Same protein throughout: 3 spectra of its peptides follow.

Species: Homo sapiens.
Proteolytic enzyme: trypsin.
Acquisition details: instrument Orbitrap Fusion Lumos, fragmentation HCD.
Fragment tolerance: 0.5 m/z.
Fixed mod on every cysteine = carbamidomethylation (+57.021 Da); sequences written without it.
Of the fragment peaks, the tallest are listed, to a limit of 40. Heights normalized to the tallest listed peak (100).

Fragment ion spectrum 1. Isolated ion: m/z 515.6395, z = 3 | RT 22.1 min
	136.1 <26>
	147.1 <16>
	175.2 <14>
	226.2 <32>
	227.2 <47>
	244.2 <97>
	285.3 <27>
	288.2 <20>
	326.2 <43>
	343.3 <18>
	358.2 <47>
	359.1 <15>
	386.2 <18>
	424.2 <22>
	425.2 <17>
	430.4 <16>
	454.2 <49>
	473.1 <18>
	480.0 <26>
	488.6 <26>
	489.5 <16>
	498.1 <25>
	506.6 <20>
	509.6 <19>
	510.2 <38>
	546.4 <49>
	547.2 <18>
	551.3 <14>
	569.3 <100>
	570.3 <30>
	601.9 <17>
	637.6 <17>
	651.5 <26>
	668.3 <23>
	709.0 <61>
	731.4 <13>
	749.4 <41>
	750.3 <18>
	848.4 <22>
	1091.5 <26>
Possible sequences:
1. KPEVPPTKVPEVPK, 0.99
Ion assignments: 569.3 y5, 244.2 y2, 709.0 y13++, 546.4 y10++, 454.2 b4, 326.2 b9+++ or y3-NH3, 749.4 b7, 226.2 b2, 570.3 y5 isotope, 285.3 y5++, 480.0 b9-H2O++, 1091.5 y10, 651.5 b12++ or y12-H2O++, 498.1 y9++, 668.3 y6, 509.6 prec-H2O+++, 473.1 y13+++, 750.3 b7 isotope, 343.3 y3, 601.9 b11++, 430.4 b8-H2O++, 147.1 y1, 551.3 b5, 731.4 b7-H2O

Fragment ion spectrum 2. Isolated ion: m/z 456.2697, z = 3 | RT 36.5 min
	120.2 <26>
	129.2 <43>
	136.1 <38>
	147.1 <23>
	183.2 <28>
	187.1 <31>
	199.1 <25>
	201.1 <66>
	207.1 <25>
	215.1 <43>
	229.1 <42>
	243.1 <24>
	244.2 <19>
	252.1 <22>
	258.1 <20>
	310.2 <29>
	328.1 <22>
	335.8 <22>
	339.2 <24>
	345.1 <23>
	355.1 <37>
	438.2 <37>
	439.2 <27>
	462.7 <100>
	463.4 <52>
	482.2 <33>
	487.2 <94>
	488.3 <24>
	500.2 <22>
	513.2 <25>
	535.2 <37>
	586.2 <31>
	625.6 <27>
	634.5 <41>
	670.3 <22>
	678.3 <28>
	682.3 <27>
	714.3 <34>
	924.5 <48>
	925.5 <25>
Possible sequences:
1. VELTPLKVPGGEK, 0.99
Ion assignments: 462.7 y9++, 487.2 y5, 201.1 a2, 924.5 y9, 229.1 b2, 634.5 y12++, 714.3 y7, 586.2 y6, 513.2 y10++, 925.5 y9 isotope, 488.3 y5 isotope, 147.1 y1, 258.1 y2-H2O

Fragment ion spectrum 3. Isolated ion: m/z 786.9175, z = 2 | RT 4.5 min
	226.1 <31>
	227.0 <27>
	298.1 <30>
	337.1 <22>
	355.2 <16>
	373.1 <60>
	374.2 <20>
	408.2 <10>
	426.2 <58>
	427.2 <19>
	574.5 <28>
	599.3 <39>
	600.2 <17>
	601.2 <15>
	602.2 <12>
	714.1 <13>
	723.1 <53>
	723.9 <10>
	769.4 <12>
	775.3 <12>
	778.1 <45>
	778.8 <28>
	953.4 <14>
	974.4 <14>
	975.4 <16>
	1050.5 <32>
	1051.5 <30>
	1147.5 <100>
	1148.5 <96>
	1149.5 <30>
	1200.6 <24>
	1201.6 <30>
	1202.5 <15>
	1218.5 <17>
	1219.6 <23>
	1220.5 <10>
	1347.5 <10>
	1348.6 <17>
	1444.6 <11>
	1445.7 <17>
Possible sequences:
1. KPEAPPPKEPEPEK, 0.99
Ion assignments: 1147.5 y10, 373.1 y3, 426.2 b4, 723.1 y13++, 778.1 prec-H2O++, 599.3 y5, 1050.5 y9, 226.1 b2, 1201.6 y11-NH3, 574.5 y10++, 778.8 prec-NH3++, 1200.6 b11, 337.1 b3-H2O, 374.2 y3 isotope, 427.2 b4 isotope, 600.2 y5 isotope, 1218.5 y11, 355.2 b3, 1202.5 y11-NH3 isotope, 953.4 y8, 974.4 b9, 714.1 b13++ or y13-H2O++, 1444.6 y13, 408.2 b4-H2O, 1347.5 y12

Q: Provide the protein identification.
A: Titin (TTN, Q8WZ42).